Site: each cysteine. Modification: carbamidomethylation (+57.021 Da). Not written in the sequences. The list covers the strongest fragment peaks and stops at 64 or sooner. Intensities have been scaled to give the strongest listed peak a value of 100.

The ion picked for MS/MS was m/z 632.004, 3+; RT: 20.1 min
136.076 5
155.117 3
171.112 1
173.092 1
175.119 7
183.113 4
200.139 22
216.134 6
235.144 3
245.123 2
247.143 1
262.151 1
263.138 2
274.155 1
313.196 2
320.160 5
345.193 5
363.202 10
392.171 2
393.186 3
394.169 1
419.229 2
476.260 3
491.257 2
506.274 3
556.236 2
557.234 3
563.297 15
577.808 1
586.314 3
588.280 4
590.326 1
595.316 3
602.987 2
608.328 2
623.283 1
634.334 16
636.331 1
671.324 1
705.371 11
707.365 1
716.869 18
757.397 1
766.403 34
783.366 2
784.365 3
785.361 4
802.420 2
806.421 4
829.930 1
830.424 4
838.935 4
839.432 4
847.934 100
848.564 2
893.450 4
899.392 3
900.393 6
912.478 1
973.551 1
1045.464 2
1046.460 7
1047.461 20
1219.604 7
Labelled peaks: 136.076 [imm(Y)], 171.112 [int GL], 173.092 [int TA], 175.119 [y_1], 183.113 [b_2-NH3], 200.139 [b_2], 235.144 [int YV-CO], 245.123 [y_2-NH3], 262.151 [y_2], 263.138 [int YV], 313.196 [int VGR], 320.160 [int YVG], 345.193 [b_3-H2O], 363.202 [b_3], 476.260 [int YVGR], 506.274 [y_4], 563.297 [y_5], 586.314 [b_12-H2O++], 595.316 [b_12++], 608.328 [y_18+++], 634.334 [y_6], 705.371 [y_7], 716.869 [y_15++], 757.397 [y_16-H2O++], 766.403 [y_16++], 806.421 [y_8], 838.935 [y_17-H2O++], 839.432 [y_17-H2O++ 13C], 847.934 [y_17++], 893.450 [y_9], 1219.604 [y_13]
Matches: {"AKYVGRPASASTAAGLMSR": "99%"}
Formula: C80H136N26O25S; Calculated mass: 1892.9891 Da; Explained intensity: 76%; Bonds covered: 13 of 18; Neutral mass: 1892.990 Da; Residues the ladder does not order: G5-R6, P7-A10, L16-M17

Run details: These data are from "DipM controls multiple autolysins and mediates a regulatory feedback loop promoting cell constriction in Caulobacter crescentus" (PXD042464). The sample was obtained from Caulobacter vibrioides. Sample details: strain: NA1000 derivative; material: cells; extract: anti-FLAG co-immunoprecipitation after formaldehyde crosslinking. Enzyme used for proteolysis: trypsin. The fragmentation method was HCD, and the measurements were made on Q Exactive Plus.